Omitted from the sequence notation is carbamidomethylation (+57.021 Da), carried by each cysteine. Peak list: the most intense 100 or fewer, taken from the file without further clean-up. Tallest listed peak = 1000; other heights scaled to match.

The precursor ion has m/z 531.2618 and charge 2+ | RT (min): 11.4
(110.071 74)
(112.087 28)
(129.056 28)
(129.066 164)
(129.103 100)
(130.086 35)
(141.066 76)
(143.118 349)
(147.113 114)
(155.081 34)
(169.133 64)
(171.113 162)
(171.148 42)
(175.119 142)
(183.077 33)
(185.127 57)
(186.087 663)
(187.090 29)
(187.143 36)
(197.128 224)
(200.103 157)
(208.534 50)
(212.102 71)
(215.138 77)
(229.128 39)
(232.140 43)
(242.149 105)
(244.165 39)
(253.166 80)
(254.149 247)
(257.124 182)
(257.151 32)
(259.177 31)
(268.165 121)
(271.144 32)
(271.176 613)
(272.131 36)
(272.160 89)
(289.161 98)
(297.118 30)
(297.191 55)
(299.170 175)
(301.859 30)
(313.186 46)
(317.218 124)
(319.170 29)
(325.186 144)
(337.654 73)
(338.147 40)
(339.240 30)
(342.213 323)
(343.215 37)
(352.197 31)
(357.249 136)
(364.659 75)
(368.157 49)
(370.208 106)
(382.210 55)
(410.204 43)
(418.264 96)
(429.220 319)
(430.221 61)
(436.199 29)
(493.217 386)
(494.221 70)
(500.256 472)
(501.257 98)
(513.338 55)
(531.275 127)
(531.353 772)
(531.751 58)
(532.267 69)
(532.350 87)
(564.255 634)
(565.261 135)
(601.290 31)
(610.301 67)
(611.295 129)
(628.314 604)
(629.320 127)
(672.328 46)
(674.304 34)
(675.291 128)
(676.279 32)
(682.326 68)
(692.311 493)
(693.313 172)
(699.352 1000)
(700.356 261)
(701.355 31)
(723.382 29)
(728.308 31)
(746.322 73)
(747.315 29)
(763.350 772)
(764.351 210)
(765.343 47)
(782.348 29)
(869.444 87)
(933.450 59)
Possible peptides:
1) GAGLAQAGM(+15.99)NR - very high
PTMs: oxidation on M9
Precursor mass error: +0.6 ppm
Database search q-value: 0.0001
Order not shown by the fragments: G1-A2
Annotation: 175.119 = y1; 289.161 = y2; 436.199 = y3; 493.217 = y4; 564.255 = y5; 692.311 = y6; 763.350 = y7; 933.450 = y9; 129.066 = b2; 186.087 = b3; 299.170 = b4; 370.208 = b5; 429.220 = y4-CH4SO; 500.256 = y5-CH4SO; 628.314 = y6-CH4SO; 675.291 = y6-NH3; 338.147 = y6-NH3(2+); 699.352 = y7-CH4SO; 746.322 = y7-NH3; 352.197 = b5-H2O; 271.176 = a4; 342.213 = a5; 242.149 = int(AGL); 257.124 = int(QAG); 313.186 = int(LAQ); 112.087 = immonium R-NH3; 187.090 = b3 iso1; 343.215 = a5 iso1; 430.221 = y4-CH4SO iso1; 494.221 = y4 iso1; 501.257 = y5-CH4SO iso1; 565.261 = y5 iso1; 629.320 = y6-CH4SO iso1; 693.313 = y6 iso1; 700.356 = y7-CH4SO iso1; 701.355 = y7-CH4SO iso2; 764.351 = y7 iso1

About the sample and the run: Proteolysis: trypsin. The fragmentation method was HCD, and the measurements were made on Q Exactive.